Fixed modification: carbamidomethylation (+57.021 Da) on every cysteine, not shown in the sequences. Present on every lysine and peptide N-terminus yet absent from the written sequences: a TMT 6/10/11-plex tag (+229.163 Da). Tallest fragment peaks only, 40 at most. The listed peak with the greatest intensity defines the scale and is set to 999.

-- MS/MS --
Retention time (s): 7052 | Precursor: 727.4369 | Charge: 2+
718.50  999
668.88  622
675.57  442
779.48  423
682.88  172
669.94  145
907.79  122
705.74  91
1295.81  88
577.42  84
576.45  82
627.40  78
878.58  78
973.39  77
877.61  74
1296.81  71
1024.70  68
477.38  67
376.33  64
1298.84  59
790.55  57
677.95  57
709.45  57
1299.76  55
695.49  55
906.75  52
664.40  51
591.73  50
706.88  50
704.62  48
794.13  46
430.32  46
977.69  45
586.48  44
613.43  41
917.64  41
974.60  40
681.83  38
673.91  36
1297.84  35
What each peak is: 718.50 p-H2O²⁺ | 675.57 y4 | 779.48 b5 | 577.42 b3 | 576.45 y3 | 878.58 b6 | 877.61 y6 | 1024.70 y7 | 477.38 y2 | 376.33 y1 | 790.55 y5 | 664.40 b4 | 430.32 b2 | 977.69 b7
First choice: SLFSN(deam)VVTK
Reliability: very strong
PTMs: deamidation on N5 | Chemical formula: C61[13C]8H114N12[15N]2O19 | Matched intensity: 53% | Protein: Bifunctional purine biosynthesis protein ATIC (ATIC, P31939) | Protein's organism: Homo sapiens | Precursor neutral mass: 1452.859 Da | Residues whose order the peaks leave open: S1-L2

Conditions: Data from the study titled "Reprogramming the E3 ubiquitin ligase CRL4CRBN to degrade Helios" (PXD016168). The sample was prepared from Homo sapiens. Conditions of this sample: run type: fraction series; strain: Jurkat; material: cells; health: T-cell acute lymphoblastic leukemia cell line; time: 4 hours; tmt channels: vehicle (DMSO) x3, ALV1 1 µM, ALV2 1 µM; fraction: 16. Peptides were generated by digestion with trypsin. Instrument used: Orbitrap Fusion Lumos. Fragmentation used: CID. Fragment tolerance: 0.5 m/z.